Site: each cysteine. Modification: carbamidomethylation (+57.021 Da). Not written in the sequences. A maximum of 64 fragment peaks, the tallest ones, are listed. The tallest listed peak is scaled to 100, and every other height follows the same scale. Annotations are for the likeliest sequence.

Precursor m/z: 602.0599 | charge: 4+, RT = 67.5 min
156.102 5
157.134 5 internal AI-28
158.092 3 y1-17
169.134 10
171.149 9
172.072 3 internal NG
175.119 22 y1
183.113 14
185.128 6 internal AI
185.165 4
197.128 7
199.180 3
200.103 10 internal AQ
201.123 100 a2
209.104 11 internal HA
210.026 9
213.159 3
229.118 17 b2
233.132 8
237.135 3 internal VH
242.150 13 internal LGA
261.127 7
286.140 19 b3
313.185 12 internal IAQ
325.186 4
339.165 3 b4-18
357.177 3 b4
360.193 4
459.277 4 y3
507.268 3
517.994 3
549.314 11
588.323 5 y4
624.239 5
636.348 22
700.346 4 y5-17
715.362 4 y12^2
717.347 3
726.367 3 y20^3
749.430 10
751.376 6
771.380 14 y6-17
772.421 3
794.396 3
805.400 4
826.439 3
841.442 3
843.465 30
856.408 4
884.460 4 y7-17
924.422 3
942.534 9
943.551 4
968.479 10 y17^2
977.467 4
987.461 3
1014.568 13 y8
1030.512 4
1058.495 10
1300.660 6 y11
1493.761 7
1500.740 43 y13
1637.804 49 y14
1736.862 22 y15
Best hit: DLGAIAQVHAENGDIIAEEQRR
Confidence: 99%
Elemental formula: C100H165N33O36 | Precursor mass error: +0.4 ppm | Intensity explained: 63% | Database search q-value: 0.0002 | Order taken from the database: D1-L2, A6-Q7, N12-D14, I15-E18, Q20-R21

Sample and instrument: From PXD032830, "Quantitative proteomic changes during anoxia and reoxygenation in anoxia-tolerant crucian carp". Recorded for this sample: organism: Carassius carassius. Proteins were cut into peptides with trypsin. For these measurements the instrument was Q Exactive.